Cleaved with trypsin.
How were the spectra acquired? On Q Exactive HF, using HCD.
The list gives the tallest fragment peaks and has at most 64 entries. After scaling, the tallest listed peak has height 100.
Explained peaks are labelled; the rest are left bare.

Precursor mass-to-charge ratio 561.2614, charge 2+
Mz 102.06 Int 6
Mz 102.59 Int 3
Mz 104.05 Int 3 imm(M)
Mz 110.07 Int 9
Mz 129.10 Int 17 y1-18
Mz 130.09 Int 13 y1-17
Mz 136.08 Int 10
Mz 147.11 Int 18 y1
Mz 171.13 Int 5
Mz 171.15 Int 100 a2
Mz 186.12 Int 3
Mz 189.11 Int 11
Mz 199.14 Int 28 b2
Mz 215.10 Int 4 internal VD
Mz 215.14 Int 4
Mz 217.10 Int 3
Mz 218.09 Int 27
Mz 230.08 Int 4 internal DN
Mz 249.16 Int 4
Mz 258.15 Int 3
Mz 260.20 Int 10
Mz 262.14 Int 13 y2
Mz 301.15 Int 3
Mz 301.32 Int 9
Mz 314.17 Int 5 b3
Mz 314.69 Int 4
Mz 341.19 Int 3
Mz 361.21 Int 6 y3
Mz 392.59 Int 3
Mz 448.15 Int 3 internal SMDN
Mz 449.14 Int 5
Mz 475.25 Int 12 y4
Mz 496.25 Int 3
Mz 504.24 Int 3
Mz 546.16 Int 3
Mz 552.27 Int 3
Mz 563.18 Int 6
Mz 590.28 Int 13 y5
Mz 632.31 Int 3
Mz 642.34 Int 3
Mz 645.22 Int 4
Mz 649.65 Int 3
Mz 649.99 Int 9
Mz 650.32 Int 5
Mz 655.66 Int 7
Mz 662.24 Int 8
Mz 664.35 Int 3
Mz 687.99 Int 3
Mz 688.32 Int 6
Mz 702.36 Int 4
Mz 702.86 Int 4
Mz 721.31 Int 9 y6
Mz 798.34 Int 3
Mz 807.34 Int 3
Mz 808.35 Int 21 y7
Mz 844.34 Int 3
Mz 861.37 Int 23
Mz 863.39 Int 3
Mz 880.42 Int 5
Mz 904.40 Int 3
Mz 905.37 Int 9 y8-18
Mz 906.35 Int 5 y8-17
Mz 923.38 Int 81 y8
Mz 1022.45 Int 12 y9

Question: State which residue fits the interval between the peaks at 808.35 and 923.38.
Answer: Gap: 115.03 | Match: aspartate (D) | Residue mass: 115.03

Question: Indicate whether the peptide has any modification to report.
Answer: No, nothing to report.

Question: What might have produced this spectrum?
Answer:
* VVDSMDNVDK | 0.99

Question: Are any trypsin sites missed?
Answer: No.

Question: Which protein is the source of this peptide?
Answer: Large ribosomal subunit protein uL29m (Mrpl47, Q8K2Y7), residues 137 to 146.

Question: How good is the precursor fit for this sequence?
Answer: The theoretical m/z is 561.2608, which gives an error of +1.1 ppm.

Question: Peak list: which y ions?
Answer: y1, y2, y3, y4, y5, y6, y7, y8 and y9.